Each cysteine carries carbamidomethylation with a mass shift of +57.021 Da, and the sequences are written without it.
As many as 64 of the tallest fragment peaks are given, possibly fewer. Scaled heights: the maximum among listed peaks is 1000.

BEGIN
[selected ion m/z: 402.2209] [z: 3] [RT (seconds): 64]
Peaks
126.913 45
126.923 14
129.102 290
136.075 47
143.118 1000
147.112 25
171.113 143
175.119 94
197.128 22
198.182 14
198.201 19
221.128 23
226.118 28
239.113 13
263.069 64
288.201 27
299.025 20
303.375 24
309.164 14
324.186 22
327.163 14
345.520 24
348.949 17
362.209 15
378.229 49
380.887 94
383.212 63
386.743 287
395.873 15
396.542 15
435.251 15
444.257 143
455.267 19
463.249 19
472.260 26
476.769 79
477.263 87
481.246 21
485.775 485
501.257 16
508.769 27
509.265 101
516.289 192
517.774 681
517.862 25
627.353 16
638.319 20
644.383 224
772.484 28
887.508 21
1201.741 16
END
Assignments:
175.119 y1 +R
288.201 y2 +I
516.289 y4 +NN
644.383 y5 +K
772.484 y6 +K
386.743 y6++
887.508 y7 +D
444.257 y7++
517.774 y8++ +M(+15.99)
345.520 y8+++
383.212 y9+++ +I
171.113 b2 +GI
627.353 y5-NH3
378.229 y6-NH3++
435.251 y7-H2O++
485.775 y8-CH4SO++
508.769 y8-H2O++
509.265 y8-NH3++
143.118 a2
380.887 precursor-CH4SO+++
396.542 precursor-NH3+++
263.069 internal-M(+15.99)D
Best hit: GIM(+15.99)DKKNNIR, high, 99%
Formula: C49H89N17O16S
Monoisotopic mass: 1203.6394 Da
Intensity explained: 79%
Bond coverage: 8 of 9
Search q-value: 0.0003
Precursor neutral mass: 1203.641 Da
Order not shown by the fragments: none

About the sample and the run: For digestion, trypsin was used. Fragmentation was done with HCD.